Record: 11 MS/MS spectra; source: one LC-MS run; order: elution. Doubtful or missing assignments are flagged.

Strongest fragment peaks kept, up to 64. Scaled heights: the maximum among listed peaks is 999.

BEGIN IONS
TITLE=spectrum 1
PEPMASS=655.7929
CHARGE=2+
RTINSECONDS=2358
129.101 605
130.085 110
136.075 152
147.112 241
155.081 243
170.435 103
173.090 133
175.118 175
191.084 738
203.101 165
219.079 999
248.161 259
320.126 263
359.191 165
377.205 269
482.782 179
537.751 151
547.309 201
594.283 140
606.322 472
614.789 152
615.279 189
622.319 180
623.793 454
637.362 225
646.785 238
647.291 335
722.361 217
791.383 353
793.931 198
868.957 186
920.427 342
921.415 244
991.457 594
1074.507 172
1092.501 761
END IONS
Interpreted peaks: 147.11 y(1) +K | 248.16 y(2) +T | 377.21 y(3) +E | 547.31 y(5) +AV | 791.38 y(7) +DE | 920.43 y(8) +E | 991.46 y(9) +A | 1092.50 y(10) +T | 219.08 b(2) +M[Oxidation]A | 320.13 b(3) +T | 129.10 y(1)-H2O | 130.09 y(1)-NH3 | 359.19 y(3)-H2O | 1074.51 y(10)-H2O | 537.75 y(10)-H2O 2+ | 155.08 b(2)-CH4SO | 191.08 a(2) | 623.79 parent-CH4SO 2+ | 646.79 parent-H2O 2+ | 647.29 parent-NH3 2+ | 173.09 AT internal
ID: M[Oxidation]ATAEDEAVETK
Conf.: confident, 99%
Error: +0.4 ppm

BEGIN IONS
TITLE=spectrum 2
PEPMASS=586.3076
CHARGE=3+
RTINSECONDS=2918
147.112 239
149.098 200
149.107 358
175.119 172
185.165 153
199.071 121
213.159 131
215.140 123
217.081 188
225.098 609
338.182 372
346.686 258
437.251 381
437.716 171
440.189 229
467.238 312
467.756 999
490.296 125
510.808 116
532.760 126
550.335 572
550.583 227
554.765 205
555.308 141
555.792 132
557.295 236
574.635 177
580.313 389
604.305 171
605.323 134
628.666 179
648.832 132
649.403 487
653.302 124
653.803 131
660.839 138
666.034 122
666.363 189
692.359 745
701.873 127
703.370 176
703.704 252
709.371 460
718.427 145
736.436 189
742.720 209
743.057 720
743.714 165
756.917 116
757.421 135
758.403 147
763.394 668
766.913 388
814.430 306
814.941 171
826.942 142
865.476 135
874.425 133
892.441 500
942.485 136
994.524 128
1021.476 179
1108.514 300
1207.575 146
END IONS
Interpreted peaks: 147.11 y(1) +K | 490.30 y(4) +NTK | 605.32 y(5) +D | 692.36 y(6) +S | 346.69 y(6) 2+ | 763.39 y(7) +A | 892.44 y(8) +E | 1021.48 y(9) +E | 1108.51 y(10) +S | 554.77 y(10) 2+ | 1207.58 y(11) +V | 604.31 y(11) 2+ | 660.84 y(12) 2+ +I | 766.91 y(14) 2+ +LV | 557.30 y(15) 3+ +H | 225.10 b(2) +SH | 338.18 b(3) +L | 437.25 b(4) +V | 550.34 b(5) +I | 649.40 b(6) +V | 736.44 b(7) +S | 865.48 b(8) +E | 994.52 b(9) +E | 874.43 y(8)-H2O | 437.72 y(8)-H2O 2+ | 758.40 y(14)-NH3 2+ | 826.94 y(15)-NH3 2+ | 718.43 b(7)-H2O | 580.31 parent-H2O 3+ | 185.17 LV-CO internal | 199.07 SE-H2O internal | 213.16 LV internal | 217.08 SE internal
ID: SHLVIVSEEASDNTKK
Conf.: confident, 99%
Error: +0.4 ppm

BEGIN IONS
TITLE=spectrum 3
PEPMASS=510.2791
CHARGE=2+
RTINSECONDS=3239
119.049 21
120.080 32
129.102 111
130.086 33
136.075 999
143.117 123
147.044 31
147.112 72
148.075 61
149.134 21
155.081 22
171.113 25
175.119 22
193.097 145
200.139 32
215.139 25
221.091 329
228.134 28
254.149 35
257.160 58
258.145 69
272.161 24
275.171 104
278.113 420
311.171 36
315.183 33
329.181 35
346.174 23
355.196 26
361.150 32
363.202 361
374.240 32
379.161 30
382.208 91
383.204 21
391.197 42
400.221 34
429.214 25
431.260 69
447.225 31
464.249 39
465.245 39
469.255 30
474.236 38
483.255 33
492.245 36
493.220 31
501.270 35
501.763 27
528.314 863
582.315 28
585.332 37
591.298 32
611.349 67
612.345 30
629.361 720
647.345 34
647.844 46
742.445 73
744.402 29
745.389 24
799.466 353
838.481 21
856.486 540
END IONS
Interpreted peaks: 147.11 y(1) +K | 275.17 y(2) +Q | 374.24 y(3) +V | 431.26 y(4) +G | 528.31 y(5) +P | 629.36 y(6) +T | 315.18 y(6) 2+ | 742.45 y(7) +I | 799.47 y(8) +G | 856.49 y(9) +G | 221.09 b(2) +YG | 278.11 b(3) +G | 391.20 b(4) +I | 492.25 b(5) +T | 745.39 b(8) +PGV | 129.10 y(1)-H2O | 130.09 y(1)-NH3 | 257.16 y(2)-H2O | 258.15 y(2)-NH3 | 611.35 y(6)-H2O | 838.48 y(9)-H2O | 474.24 b(5)-H2O | 193.10 a(2) | 363.20 a(4) | 464.25 a(5) | 501.27 parent-H2O 2+ | 501.76 parent-NH3 2+ | 143.12 GI-CO internal | 155.08 PG internal | 171.11 GI internal | 200.14 VQ-CO internal | 215.14 IT internal | 228.13 VQ internal | 254.15 PGV internal | 272.16 GIT internal | 329.18 GGIT internal | 355.20 TPGV internal | 382.21 PGVQ internal | 136.08 imm Y
ID: YGGITPGVQK
Conf.: confident, 99%
Error: -1.1 ppm

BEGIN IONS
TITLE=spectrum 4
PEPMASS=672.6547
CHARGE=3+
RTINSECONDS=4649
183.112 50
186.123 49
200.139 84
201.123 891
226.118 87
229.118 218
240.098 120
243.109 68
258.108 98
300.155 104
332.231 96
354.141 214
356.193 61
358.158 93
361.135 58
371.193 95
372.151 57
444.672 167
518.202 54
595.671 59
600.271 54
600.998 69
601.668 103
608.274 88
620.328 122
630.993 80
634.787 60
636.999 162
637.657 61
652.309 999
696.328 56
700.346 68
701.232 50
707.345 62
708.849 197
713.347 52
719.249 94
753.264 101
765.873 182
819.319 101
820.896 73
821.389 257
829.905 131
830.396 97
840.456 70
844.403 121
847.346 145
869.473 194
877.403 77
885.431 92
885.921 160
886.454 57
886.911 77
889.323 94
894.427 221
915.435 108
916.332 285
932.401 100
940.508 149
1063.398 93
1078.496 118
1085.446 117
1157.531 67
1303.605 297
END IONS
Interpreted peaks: 332.23 y(3) +GKK | 608.27 y(5) +C[+58.0055]D | 707.35 y(6) +V | 844.40 y(7) +H | 915.44 y(8) +A | 1078.50 y(9) +Y | 1303.61 y(11) +PQ | 652.31 y(11) 2+ | 708.85 y(12) 2+ +L | 765.87 y(13) 2+ +N | 829.91 y(14) 2+ +Q | 894.43 y(15) 2+ +E | 229.12 b(2) +DI | 358.16 b(3) +E | 600.27 b(5) +QN | 713.35 b(6) +L | 700.35 y(12)-NH3 2+ | 820.90 y(14)-H2O 2+ | 821.39 y(14)-NH3 2+ | 885.43 y(15)-H2O 2+ | 885.92 y(15)-NH3 2+ | 696.33 b(6)-NH3 | 201.12 a(2) | 186.12 GK internal | 226.12 PQ internal | 240.10 EQ-H2O internal | 243.11 QN internal | 258.11 EQ internal | 354.14 EQN-H2O internal | 356.19 QNL internal | 371.19 IEQ internal | 372.15 EQN internal
ID: DIEQNLPQYAHVC[+58.0055]DGKK
Conf.: probable, 90%

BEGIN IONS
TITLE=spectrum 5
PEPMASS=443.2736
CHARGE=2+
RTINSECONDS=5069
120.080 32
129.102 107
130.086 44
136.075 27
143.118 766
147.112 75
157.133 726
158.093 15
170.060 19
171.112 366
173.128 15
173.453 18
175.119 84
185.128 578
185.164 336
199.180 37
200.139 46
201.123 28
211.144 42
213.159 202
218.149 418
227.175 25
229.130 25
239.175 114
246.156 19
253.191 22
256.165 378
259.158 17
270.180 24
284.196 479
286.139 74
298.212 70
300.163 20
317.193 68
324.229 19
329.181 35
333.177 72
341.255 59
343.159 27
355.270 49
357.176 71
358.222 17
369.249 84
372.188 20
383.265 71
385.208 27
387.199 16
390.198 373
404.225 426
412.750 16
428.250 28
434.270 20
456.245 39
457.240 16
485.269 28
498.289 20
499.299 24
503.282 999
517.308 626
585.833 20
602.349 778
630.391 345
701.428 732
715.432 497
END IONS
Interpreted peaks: 147.11 y(1) +K | 218.15 y(2) +A | 333.18 y(3) +D | 390.20 y(4) +G | 503.28 y(5) +I | 602.35 y(6) +V | 715.43 y(7) +L | 358.22 y(7) 2+ | 171.11 b(2) +GL | 284.20 b(3) +L | 383.27 b(4) +V | 129.10 y(1)-H2O | 130.09 y(1)-NH3 | 200.14 y(2)-H2O | 201.12 y(2)-NH3 | 372.19 y(4)-H2O | 485.27 y(5)-H2O | 143.12 a(2) | 355.27 a(4) | 434.27 parent-H2O 2+ | 185.16 LV-CO internal | 199.18 LL-CO internal | 213.16 LV internal | 227.18 LL internal | 270.18 VIG internal | 286.14 IGD internal | 357.18 IGDA internal | 385.21 VIGD internal
ID: GLLVIGDAK
Conf.: possible, 50%
Other candidates: GLIVIGDAK, possible, 50%
Probably co-isolated: ALALLSAAR/2 at m/z 443.28, with 175.12 y(1) | 185.13 b(2) | 246.16 y(2) | 256.17 b(3) | 317.19 y(3) | 369.25 b(4) | 404.23 y(4) | 517.31 y(5) | 630.39 y(6) | 701.43 y(7)

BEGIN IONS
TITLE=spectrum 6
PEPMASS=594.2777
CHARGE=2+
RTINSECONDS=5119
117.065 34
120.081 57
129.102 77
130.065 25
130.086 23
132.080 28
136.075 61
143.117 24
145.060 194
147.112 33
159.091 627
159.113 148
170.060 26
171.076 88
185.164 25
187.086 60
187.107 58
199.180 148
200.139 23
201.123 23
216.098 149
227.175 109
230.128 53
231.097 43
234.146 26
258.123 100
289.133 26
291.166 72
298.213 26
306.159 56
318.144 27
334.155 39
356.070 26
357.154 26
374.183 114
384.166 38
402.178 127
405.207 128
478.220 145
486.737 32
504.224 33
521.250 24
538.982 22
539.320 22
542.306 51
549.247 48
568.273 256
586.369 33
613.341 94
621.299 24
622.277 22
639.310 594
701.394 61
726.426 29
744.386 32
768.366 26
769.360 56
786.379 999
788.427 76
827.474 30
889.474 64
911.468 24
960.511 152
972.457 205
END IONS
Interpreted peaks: 147.11 y(1) +K | 234.15 y(2) +S | 291.17 y(3) +G | 405.21 y(4) +N | 568.27 y(5) +Y | 639.31 y(6) +A | 786.38 y(7) +F | 972.46 y(8) +W | 486.74 y(8) 2+ | 145.06 b(2) +SG | 216.10 b(3) +A | 402.18 b(4) +W | 549.25 b(5) +F | 129.10 y(1)-H2O | 130.09 y(1)-NH3 | 621.30 y(6)-H2O | 622.28 y(6)-NH3 | 768.37 y(7)-H2O | 769.36 y(7)-NH3 | 478.22 y(8)-NH3 2+ | 384.17 b(4)-H2O | 117.07 a(2) | 374.18 a(4) | 521.25 a(5) | 230.13 AW-CO internal | 258.12 AW internal | 306.16 WF-CO internal | 334.16 WF internal | 120.08 imm F | 136.08 imm Y | 159.09 imm W
ID: SGAWFAYNGSK
Conf.: confident, 99%
Error: +0.1 ppm

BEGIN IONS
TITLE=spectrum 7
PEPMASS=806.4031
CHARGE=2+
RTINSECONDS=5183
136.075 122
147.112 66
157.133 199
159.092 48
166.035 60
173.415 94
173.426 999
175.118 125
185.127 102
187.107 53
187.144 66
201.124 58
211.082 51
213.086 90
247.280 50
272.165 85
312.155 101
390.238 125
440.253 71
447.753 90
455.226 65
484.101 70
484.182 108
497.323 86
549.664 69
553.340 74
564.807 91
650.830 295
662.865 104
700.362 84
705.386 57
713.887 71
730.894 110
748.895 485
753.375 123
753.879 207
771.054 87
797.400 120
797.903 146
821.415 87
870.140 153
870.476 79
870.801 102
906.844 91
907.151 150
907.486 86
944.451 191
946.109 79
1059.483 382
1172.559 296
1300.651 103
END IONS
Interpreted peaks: 175.12 y(1) +R | 944.45 y(8) | 1059.48 y(9) +D | 1172.56 y(10) +I | 1300.65 y(11) +K | 650.83 y(11) 2+ | 700.36 y(12) 2+ +V | 748.90 y(13) 2+ +P | 213.09 b(2) +DP | 312.16 b(3) +V | 440.25 b(4) +K | 553.34 b(5) +I | 907.49 b(9)-H2O | 797.40 parent-H2O 2+ | 797.90 parent-NH3 2+ | 136.08 imm Y
ID: DPVKIDSGIEGYYR
Conf.: confident, 99%
Error: -1.5 ppm

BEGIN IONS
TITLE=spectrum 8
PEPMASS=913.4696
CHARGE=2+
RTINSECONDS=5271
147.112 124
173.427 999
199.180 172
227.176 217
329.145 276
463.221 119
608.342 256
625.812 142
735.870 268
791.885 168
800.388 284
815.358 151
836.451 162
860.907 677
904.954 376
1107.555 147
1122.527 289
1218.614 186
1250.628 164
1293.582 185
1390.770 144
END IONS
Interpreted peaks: 147.11 y(1) +K | 608.34 y(5) | 836.45 y(7) +LD | 1122.53 y(10) +NGD | 1250.63 y(11) +K | 625.81 y(11) 2+ | 735.87 y(13) 2+ +GY | 800.39 y(14) 2+ +E | 227.18 b(2) +LI | 1218.61 b(11) | 791.89 y(14)-NH3 2+ | 199.18 a(2) | 904.95 parent-NH3 2+ | 463.22 IEGY internal
ID: LIEGYKNGDLDFSQVK
Conf.: probable, 90%
Error: -0.6 ppm

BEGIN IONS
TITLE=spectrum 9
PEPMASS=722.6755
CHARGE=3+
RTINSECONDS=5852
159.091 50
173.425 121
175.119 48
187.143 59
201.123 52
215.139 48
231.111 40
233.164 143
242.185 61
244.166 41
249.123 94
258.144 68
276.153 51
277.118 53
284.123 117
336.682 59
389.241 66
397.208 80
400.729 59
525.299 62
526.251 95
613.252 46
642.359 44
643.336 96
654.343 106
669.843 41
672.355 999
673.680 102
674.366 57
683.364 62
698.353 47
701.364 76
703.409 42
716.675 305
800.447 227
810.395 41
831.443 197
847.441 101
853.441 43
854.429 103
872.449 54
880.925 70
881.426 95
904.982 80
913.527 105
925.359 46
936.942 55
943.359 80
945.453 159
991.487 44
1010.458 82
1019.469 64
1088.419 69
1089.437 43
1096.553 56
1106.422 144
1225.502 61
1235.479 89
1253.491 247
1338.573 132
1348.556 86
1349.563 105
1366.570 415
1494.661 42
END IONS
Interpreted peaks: 276.15 y(2) +EK | 389.24 y(3) +I | 672.36 y(6) +PGE | 336.68 y(6) 2+ | 800.45 y(7) +K | 400.73 y(7) 2+ | 913.53 y(8) +L | 880.93 y(14) 2+ | 945.45 y(15) 2+ +E | 277.12 b(2) +EF | 943.36 b(7) | 1106.42 b(8) +Y | 1253.49 b(9) +F | 1366.57 b(10) +L | 1494.66 b(11) +K | 1010.46 b(16) 2+ | 258.14 y(2)-H2O | 654.34 y(6)-H2O | 925.36 b(7)-H2O | 1088.42 b(8)-H2O | 1235.48 b(9)-H2O | 1348.56 b(10)-H2O | 1349.56 b(10)-NH3 | 936.94 b(15)-H2O 2+ | 249.12 a(2) | 1225.50 a(9) | 1338.57 a(10) | 716.68 parent-H2O 3+ | 242.19 LK internal | 284.12 PGE internal | 397.21 PGEI internal | 526.25 PGEIE internal | 881.43 y(14) 2+ M+1
ID: EFEYRGC[+58.0055]YFLKPGEIEK
Conf.: probable, 90%

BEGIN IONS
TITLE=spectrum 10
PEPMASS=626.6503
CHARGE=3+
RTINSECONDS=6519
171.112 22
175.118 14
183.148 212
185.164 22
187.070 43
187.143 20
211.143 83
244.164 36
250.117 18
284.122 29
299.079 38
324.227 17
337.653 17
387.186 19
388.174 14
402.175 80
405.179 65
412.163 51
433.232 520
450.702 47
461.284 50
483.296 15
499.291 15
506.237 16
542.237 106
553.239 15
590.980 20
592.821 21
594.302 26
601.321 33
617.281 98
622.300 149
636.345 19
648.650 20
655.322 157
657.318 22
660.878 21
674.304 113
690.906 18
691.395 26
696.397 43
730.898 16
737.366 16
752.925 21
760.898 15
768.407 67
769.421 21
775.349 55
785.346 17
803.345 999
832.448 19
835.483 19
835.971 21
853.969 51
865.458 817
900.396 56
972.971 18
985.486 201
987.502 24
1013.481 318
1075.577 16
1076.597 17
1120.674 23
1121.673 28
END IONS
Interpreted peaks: 244.16 y(2) +PK | 405.18 y(3) +C[+58.0055] | 542.24 y(4) +H | 655.32 y(5) +I | 768.41 y(6) +I | 865.46 y(7) +P | 433.23 y(7) 2+ | 617.28 b(4) | 674.30 b(5) +G | 337.65 b(5) 2+ | 803.35 b(6) +E | 402.18 b(6) 2+ | 900.40 b(7) +P | 450.70 b(7) 2+ | 1013.48 b(8) +I | 594.30 y(10)-NH3 2+ | 775.35 a(6) | 985.49 a(8) | 183.15 PI-CO internal | 187.07 GE internal | 211.14 PI internal | 284.12 GEP internal | 299.08 HC[+58.0055] internal | 324.23 IPI internal | 412.16 IHC[+58.0055] internal | 461.28 PIIH internal | 622.30 PIIHC[+58.0055] internal
ID: [-17.0265]-QRYWGEPIPIIHC[+58.0055]PK
Conf.: probable, 90%

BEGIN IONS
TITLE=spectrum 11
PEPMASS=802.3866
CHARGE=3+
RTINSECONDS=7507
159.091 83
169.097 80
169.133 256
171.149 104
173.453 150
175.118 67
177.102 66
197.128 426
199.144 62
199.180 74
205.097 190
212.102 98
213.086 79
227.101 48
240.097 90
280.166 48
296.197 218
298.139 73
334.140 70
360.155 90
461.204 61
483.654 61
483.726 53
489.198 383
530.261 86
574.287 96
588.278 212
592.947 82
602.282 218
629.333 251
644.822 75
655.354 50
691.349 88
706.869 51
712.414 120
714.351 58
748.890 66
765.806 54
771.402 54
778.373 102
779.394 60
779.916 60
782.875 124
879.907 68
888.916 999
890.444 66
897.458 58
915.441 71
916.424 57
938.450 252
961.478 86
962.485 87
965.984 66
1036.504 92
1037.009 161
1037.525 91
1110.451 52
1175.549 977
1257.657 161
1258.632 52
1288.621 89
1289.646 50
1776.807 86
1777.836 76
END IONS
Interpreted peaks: 175.12 y(1) +R | 778.37 y(6) | 915.44 y(7) +H | 1175.55 y(9) +PY | 588.28 y(9) 2+ | 1288.62 y(10) +I | 644.82 y(10) 2+ | 782.88 y(12) 2+ +FE | 1776.81 y(14) +PD | 888.92 y(14) 2+ | 938.45 y(15) 2+ +V | 1036.50 y(17) 2+ +PV | 205.10 b(2) +FG | 334.14 b(3) +E | 530.26 b(5) +PV | 629.33 b(6) +V | 879.91 y(14)-H2O 2+ | 177.10 a(2) | 169.13 PV-CO internal | 171.15 VV-CO internal | 197.13 PV internal | 199.14 VV internal | 213.09 PD internal | 227.10 EP internal | 296.20 PVV internal | 360.16 PDF internal | 489.20 PDFE internal | 602.28 PDFEI internal | 1037.01 y(17) 2+ M+1
ID: FGEPVVPDFEIPYHTEIMER
Conf.: confident, 99%
Error: -1.2 ppm

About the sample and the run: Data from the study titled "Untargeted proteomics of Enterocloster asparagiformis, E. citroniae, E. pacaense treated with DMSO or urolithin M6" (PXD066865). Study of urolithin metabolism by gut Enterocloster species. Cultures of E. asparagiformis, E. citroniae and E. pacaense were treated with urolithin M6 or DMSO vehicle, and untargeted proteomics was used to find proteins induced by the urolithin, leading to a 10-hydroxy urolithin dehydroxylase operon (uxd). Digestion was done with trypsin. For these measurements the instrument was Orbitrap Fusion.